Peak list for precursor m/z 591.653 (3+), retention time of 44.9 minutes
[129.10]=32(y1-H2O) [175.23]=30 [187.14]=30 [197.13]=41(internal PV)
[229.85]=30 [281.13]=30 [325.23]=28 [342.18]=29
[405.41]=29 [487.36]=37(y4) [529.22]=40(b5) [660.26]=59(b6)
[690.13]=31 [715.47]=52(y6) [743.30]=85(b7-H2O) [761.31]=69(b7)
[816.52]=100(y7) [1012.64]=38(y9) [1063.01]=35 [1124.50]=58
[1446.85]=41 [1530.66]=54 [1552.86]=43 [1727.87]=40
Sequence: TPSNEMTPVTIDLVKK [0.85]
Mods: none
Chemical formula: C77H133N19O26S
Monoisotopic mass: 1771.9390 Da
Matched intensity: 52%
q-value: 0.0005
Protein: PAX3- and PAX7-binding protein 1 (PAXBP1, Q9Y5B6)
Residues: 378-393
Taxon: Homo sapiens
Residues the ladder does not order: T1-E5, P8-V9, I11-D12, L13-K16

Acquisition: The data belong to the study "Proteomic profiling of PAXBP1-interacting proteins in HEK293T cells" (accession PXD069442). In terms of species, the sample is from Homo sapiens. The protease here was trypsin. Instrument: Orbitrap Fusion (fragmentation by HCD).